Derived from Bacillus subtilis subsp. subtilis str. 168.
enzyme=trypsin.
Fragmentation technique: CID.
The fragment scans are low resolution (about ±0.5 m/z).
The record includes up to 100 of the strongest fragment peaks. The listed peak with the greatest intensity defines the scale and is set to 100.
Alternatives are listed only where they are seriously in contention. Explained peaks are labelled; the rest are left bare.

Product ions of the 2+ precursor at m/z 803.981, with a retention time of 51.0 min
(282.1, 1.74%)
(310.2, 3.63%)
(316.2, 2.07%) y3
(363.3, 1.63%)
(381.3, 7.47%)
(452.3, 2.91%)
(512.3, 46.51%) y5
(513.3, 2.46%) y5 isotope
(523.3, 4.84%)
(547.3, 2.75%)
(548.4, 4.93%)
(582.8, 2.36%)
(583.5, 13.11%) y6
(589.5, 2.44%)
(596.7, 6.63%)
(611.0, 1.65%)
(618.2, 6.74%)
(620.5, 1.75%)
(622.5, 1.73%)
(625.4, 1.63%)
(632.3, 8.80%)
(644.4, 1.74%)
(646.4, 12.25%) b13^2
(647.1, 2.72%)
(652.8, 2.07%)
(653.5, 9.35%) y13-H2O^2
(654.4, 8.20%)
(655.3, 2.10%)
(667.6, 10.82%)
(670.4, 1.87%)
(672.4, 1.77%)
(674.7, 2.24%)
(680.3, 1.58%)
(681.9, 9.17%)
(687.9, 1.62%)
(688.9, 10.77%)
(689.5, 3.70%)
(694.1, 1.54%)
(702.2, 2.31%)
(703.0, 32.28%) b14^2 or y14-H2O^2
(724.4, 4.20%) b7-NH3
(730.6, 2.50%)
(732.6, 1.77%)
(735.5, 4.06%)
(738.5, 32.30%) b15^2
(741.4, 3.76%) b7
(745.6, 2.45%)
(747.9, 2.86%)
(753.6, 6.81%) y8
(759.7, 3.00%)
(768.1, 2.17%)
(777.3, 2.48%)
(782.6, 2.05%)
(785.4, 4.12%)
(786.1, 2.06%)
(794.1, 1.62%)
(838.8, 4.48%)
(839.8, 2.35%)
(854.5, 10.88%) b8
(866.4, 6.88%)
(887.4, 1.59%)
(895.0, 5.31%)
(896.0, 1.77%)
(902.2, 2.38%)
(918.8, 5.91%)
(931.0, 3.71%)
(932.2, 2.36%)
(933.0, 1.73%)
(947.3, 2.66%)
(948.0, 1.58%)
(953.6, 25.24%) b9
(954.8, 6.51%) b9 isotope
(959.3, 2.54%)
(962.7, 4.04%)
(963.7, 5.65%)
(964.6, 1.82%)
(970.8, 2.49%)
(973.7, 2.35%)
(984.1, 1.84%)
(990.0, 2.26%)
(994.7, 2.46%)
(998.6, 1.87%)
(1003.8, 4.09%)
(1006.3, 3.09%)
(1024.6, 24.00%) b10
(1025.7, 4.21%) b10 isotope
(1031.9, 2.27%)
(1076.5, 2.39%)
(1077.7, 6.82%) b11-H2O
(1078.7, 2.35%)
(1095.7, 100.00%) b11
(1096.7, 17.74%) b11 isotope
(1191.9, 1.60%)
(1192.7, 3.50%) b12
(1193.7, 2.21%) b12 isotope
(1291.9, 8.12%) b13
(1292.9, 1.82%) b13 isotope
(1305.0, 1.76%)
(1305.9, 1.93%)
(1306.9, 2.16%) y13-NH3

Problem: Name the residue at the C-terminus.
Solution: That is leucine or isoleucine (L/I).

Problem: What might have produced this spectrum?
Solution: AIVRDGEIVAAPVLAL [confident, 99%]

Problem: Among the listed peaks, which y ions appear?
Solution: y3, y5, y6 and y8.

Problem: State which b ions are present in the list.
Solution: b7, b8, b9, b10, b11, b12, b13 and b15.

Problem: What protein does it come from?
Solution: Dihydrolipoyllysine-residue acetyltransferase component of pyruvate dehydrogenase complex (pdhC, P21883), residues 392 to 407.